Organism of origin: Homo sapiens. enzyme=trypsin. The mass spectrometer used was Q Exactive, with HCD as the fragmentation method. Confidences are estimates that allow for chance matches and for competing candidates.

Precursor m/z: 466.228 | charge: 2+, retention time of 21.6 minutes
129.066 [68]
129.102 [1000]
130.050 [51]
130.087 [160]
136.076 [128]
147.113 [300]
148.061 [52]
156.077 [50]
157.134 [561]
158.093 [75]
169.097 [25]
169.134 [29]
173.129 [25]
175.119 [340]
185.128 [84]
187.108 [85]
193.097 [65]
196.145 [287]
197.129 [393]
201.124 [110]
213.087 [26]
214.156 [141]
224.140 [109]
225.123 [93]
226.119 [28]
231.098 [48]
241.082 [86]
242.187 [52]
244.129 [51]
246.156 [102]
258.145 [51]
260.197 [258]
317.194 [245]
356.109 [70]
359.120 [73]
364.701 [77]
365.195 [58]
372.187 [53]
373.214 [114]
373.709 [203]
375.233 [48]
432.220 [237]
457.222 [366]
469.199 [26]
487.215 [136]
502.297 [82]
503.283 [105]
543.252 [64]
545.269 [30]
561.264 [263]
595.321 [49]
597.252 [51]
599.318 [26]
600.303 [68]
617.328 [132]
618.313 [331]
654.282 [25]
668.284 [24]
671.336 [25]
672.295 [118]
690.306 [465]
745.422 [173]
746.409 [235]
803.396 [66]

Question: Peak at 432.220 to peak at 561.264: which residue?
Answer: The step is 129.044; glutamate (E) has residue mass 129.043 and matches it.

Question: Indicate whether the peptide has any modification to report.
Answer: Yes, specifically deamidation on Q3.

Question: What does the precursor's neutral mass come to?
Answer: 930.441 Da, which is the difference m/z − 1.00728 multiplied by 2.

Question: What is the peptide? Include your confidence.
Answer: QLQ[+0.9840]EDAAR
How sure: very strong, 99%

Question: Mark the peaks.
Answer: 158.093 y1-NH3, 175.119 y1, 214.156 a2, 224.140 b2-H2O, 225.123 b2-NH3, 246.156 y2, 317.194 y3, 432.220 y4, 457.222 p-H2O++, 543.252 y5-H2O, 561.264 y5, 597.252 b5-H2O, 668.284 b6-H2O, 672.295 y6-H2O, 690.306 y6, 803.396 y7

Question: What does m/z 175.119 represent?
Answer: The signal at m/z 175.119 corresponds to y1, namely the last residue (R), charge 1+.

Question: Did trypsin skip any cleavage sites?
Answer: It has none.

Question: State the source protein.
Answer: Spectrin beta chain, non-erythrocytic 1 (SPTBN1, Q01082), residues 1862 to 1869.

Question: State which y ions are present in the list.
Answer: y1, y2, y3, y4, y5, y6 and y7.